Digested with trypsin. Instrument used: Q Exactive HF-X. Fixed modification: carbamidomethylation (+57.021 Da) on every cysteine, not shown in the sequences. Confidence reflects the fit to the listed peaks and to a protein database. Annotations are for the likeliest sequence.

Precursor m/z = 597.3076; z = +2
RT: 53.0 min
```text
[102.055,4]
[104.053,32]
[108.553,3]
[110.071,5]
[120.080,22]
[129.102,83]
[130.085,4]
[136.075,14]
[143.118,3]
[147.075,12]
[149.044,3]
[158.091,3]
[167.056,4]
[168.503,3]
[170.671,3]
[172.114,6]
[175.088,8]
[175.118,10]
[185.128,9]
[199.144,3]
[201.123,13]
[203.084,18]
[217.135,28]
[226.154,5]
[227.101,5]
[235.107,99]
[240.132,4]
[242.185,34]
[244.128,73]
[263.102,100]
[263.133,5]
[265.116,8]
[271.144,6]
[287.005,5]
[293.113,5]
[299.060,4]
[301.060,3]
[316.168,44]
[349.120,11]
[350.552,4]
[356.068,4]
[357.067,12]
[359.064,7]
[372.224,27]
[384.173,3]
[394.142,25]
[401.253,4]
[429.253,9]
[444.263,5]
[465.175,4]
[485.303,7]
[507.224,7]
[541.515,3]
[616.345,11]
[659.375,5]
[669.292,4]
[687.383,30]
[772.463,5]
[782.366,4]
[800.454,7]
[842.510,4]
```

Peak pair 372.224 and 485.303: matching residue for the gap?
Between the peaks lies a gap of 113.079, matching leucine or isoleucine (L/I), for which the residue mass is 113.084.

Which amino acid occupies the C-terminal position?
Glutamine [Q].

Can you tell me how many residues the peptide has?
Residue count: 10.

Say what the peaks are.
147.075 y1, 244.128 y2, 372.224 y3, 485.303 y4, 616.345 y5, 687.383 y6, 263.102 b2, 394.142 b3, 507.224 b4, 227.101 y2-NH3, 235.107 a2, 175.088 AM-CO internal, 185.128 IA internal, 203.084 AM internal, 226.154 KP internal, 242.185 LK internal, 316.168 MIA internal, 429.253 IAML internal, 444.263 AMLK internal, 104.053 Imm-M, 120.080 Imm-F

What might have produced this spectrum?
DFMIAMLKPQ
Confidence: high, 99%

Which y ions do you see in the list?
y1, y2, y3, y4, y5 and y6.